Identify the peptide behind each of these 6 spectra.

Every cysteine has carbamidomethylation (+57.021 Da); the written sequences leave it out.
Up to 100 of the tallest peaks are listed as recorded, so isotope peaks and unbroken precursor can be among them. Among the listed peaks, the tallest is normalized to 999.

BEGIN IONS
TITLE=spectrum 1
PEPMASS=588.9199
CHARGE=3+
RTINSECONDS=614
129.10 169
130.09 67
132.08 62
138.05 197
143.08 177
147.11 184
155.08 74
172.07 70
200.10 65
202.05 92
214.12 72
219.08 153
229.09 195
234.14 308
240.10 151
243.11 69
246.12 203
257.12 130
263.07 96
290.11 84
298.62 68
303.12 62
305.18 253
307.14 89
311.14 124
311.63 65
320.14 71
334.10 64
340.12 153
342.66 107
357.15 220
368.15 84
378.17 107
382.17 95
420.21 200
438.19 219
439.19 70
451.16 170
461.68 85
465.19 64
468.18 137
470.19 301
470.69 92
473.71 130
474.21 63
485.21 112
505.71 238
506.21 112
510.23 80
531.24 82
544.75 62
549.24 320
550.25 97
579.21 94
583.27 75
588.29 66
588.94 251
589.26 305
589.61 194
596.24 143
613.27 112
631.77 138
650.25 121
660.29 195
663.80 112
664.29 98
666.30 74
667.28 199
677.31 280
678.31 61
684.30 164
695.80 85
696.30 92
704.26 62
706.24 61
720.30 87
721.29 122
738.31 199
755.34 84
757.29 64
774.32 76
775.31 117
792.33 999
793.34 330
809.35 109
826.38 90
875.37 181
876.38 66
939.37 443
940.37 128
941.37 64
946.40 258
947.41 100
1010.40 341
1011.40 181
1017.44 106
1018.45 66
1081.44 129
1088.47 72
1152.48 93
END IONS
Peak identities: 129.10 -> y1-H2O+, 130.09 -> y1-NH3+, 143.08 -> int(AA), 147.11 -> y1+, 172.07 -> int(GN), 200.10 -> int(QA), 214.12 -> int(AAA), 219.08 -> int(AM[Oxidation]), 229.09 -> b3+, 234.14 -> y2+, 243.11 -> int(NQ), 257.12 -> int(QQ), 263.07 -> int(M[Oxidation]D), 305.18 -> y3+, 340.12 -> b4-NH3+, 357.15 -> b4+, 420.21 -> y4+, 438.19 -> y8-CH4SO++, 461.68 -> y8-NH3++, 468.18 -> b5-NH3+, 470.19 -> y8++, 470.69 -> y8++ iso1, 473.71 -> y9-CH4SO++, 474.21 -> y9-CH4SO++ iso1, 485.21 -> b5+, 505.71 -> y9++, 506.21 -> y9++ iso1, 531.24 -> y5-H2O+, 549.24 -> y5+, 550.25 -> y5+ iso1, 596.24 -> b6-NH3+, 613.27 -> b6+, 631.77 -> y12-H2O++, 660.29 -> y6-NH3+, 666.30 -> b7-H2O+, 667.28 -> b7-NH3+, 677.31 -> y6+, 678.31 -> y6+ iso1, 684.30 -> b7+, 695.80 -> y13-H2O++, 696.30 -> y13-NH3++, 738.31 -> b8-NH3+, 755.34 -> b8+, 774.32 -> y7-H2O+, 775.31 -> y7-NH3+, 792.33 -> y7+, 793.34 -> y7+ iso1, 809.35 -> b9-NH3+, 826.38 -> b9+, 875.37 -> y8-CH4SO+, 876.38 -> y8-CH4SO+ iso1, 939.37 -> y8+, 940.37 -> y8+ iso1, 941.37 -> y8+ iso2, 946.40 -> y9-CH4SO+, 947.41 -> y9-CH4SO+ iso1, 1010.40 -> y9+, 1011.40 -> y9+ iso1, 1017.44 -> y10-CH4SO+, 1018.45 -> y10-CH4SO+ iso1, 1081.44 -> y10+, 1088.47 -> y11-CH4SO+, 1152.48 -> y11+
Leading candidate: GGNQQQAAAM[Oxidation]DQEDASK
Certainty: 99%
Next best: n/a
Molecular formula: C67H109N23O31S; Calculated mass: 1763.7381 Da

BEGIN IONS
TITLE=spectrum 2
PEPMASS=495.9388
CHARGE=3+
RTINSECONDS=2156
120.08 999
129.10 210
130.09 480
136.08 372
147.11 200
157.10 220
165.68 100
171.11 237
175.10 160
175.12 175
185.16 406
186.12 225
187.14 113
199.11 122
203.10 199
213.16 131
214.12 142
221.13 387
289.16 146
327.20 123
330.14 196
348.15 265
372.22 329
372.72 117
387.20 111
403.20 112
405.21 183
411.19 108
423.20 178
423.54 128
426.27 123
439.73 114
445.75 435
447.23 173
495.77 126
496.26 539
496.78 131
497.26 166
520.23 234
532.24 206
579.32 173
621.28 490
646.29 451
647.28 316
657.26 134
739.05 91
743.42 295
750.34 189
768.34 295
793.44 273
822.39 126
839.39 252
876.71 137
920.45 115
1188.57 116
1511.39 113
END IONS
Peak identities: 175.12 -> y1+, 185.16 -> a2+, 213.16 -> b2+, 289.16 -> y3+, 327.20 -> b3+, 403.20 -> y4+, 426.27 -> b4+, 532.24 -> y5+, 646.29 -> y6+
Leading candidate: VINVVTTINENGGR
Certainty: 99%
Next best: n/a
Molecular formula: C62H108N20O22; Calculated mass: 1484.7947 Da

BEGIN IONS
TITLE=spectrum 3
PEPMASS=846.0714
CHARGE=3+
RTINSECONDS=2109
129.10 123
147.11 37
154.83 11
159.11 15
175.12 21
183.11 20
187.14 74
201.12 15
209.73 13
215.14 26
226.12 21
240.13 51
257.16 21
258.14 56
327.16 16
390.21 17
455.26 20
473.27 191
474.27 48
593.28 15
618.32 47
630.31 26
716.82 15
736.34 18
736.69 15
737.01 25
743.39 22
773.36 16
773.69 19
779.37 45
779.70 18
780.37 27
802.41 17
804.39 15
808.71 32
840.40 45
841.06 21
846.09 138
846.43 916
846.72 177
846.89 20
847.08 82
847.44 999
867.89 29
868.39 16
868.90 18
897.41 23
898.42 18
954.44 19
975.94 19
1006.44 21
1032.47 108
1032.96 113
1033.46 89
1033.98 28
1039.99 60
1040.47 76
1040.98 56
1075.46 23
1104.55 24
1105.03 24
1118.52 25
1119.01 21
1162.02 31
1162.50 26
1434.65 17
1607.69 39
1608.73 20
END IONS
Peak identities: 129.10 -> y1-H2O+, 147.11 -> y1+, 183.11 -> b2-H2O+, 201.12 -> b2+, 257.16 -> y2-H2O+, 258.14 -> b5++, 327.16 -> int(PTQ), 455.26 -> y4-H2O+, 473.27 -> y4+, 474.27 -> y4+ iso1, 630.31 -> b6+, 716.82 -> y12++, 736.34 -> y19+++, 743.39 -> b7+, 840.40 -> precursor-NH3+++, 897.41 -> y15++, 1032.47 -> b18++, 1039.99 -> y18++, 1104.55 -> b10+
Leading candidate: LSEKGDIFVDCIDRDNADPTQK
Certainty: 90%
Next best: n/a
Molecular formula: C106H170N30O40S; Calculated mass: 2535.1911 Da

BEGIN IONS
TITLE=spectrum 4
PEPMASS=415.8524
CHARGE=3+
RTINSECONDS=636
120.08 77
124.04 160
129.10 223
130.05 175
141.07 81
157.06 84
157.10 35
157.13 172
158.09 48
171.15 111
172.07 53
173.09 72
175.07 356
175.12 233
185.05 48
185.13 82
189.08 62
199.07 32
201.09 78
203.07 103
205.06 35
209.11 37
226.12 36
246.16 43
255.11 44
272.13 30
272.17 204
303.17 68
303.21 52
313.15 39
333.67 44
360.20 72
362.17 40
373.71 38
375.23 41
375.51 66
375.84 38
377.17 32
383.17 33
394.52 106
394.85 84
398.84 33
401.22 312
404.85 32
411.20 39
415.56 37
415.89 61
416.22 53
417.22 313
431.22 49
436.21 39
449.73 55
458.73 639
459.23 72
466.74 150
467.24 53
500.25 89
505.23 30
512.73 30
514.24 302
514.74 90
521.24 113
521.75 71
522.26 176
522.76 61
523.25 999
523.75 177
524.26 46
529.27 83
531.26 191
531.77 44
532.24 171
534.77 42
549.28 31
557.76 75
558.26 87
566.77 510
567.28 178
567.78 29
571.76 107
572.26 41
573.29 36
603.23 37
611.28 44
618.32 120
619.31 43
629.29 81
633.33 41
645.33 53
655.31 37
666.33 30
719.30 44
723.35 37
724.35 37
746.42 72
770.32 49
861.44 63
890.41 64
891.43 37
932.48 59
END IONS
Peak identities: 120.08 -> F immonium, 141.07 -> b2-CH4SO+, 158.09 -> y1-NH3+, 175.12 -> y1+, 205.06 -> b2+, 272.17 -> y2+, 333.67 -> y5++, 362.17 -> y6++, 394.52 -> precursor-CH4SO+++, 394.85 -> precursor-CH4SO+++ iso1, 401.22 -> y3+, 512.73 -> y9-NH3++, 521.24 -> y9++, 521.75 -> y9++ iso1, 529.27 -> y4+, 666.33 -> y5+, 723.35 -> y6+
Leading candidate: GM[Oxidation]GNFGHQEPR
Certainty: 90%
Next best: n/a
Molecular formula: C51H76N18O17S; Calculated mass: 1244.5357 Da

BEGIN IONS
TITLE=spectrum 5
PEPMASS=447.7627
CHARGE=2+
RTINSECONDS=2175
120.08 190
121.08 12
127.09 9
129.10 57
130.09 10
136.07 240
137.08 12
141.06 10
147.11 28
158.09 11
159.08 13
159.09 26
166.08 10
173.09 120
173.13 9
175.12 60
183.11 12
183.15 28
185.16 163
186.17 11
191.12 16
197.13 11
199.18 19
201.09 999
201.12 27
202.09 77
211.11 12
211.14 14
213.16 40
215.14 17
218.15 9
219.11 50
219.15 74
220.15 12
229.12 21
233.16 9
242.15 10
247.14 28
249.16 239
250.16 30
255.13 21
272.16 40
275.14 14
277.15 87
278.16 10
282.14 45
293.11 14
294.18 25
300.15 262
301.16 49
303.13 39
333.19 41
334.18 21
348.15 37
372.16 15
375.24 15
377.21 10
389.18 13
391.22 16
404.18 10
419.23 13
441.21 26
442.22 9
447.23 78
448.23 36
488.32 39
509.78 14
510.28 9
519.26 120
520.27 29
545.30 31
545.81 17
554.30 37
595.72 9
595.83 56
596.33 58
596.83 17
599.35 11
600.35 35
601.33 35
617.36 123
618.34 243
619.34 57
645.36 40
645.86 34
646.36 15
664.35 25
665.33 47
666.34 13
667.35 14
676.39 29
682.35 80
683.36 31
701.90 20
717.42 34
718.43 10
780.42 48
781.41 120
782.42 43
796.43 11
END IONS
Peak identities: 120.08 -> F immonium, 121.08 -> F immonium iso1, 129.10 -> y1-H2O+, 130.09 -> y1-NH3+, 147.11 -> y1+, 185.16 -> a2+, 186.17 -> a2+ iso1, 213.16 -> b2+, 277.15 -> y2-NH3+, 278.16 -> y2-NH3+ iso1, 294.18 -> y2+, 391.22 -> y6++, 441.21 -> y3+, 442.22 -> y3+ iso1, 554.30 -> y4+, 601.33 -> b5+, 665.33 -> y5-NH3+, 666.34 -> y5-NH3+ iso1, 682.35 -> y5+, 683.36 -> y5+ iso1, 717.42 -> y6-CH4SO+, 718.43 -> y6-CH4SO+ iso1
Leading candidate: IVQLM[Oxidation]FK
Certainty: 90%
Next best: n/a
Molecular formula: C42H71N9O10S; Calculated mass: 893.5045 Da

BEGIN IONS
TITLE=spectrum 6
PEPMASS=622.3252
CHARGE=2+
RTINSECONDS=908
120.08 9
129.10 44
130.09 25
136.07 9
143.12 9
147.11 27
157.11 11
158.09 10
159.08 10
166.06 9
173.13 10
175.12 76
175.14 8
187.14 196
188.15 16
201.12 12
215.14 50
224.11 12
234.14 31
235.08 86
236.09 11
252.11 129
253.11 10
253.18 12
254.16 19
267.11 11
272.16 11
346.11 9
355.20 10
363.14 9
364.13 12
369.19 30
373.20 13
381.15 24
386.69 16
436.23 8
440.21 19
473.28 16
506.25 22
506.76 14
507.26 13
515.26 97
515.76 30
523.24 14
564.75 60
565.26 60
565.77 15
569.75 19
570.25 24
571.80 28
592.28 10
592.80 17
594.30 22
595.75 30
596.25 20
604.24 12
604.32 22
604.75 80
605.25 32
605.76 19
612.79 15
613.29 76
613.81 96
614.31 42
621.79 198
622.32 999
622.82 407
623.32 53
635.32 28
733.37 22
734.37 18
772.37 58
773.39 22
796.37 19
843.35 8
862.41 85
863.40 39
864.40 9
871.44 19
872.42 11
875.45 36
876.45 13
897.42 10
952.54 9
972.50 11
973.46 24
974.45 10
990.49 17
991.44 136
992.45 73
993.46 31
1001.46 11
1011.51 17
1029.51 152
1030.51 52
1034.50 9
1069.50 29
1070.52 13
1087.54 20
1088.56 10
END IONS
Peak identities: 129.10 -> y1-H2O+, 130.09 -> y1-NH3+, 147.11 -> y1+, 187.14 -> a2+, 188.15 -> a2+ iso1, 215.14 -> b2+, 234.14 -> y2+, 272.16 -> b3+, 355.20 -> b4-H2O+, 373.20 -> b4+, 386.69 -> y6++, 436.23 -> y7++, 440.21 -> b8-H2O++, 506.25 -> y9-H2O++, 506.76 -> y9-H2O++ iso1, 507.26 -> y9-H2O++ iso2, 515.26 -> y9++, 515.76 -> y9++ iso1, 571.80 -> y10++, 613.81 -> precursor-NH3++, 614.31 -> precursor-NH3++ iso1, 622.32 -> precursor++, 622.82 -> precursor++ iso1, 623.32 -> precursor++ iso2, 635.32 -> y5+, 772.37 -> y6+, 871.44 -> y7+, 897.42 -> b8+, 972.50 -> y8+, 1011.51 -> y9-H2O+, 1029.51 -> y9+, 1030.51 -> y9+ iso1
Leading candidate: TIGTVHQCLSK
Certainty: 99%
Next best: n/a
Molecular formula: C52H90N16O17S; Calculated mass: 1242.6391 Da

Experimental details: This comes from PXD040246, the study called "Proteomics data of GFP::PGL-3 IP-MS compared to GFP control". Biological source: Caenorhabditis elegans. Sample conditions: material: embryos; treatment: heat stress (26 °C); extract: GFP-Trap immunoprecipitation. Protein digestion was performed with trypsin. Run on Orbitrap Exploris 480, fragmented with HCD.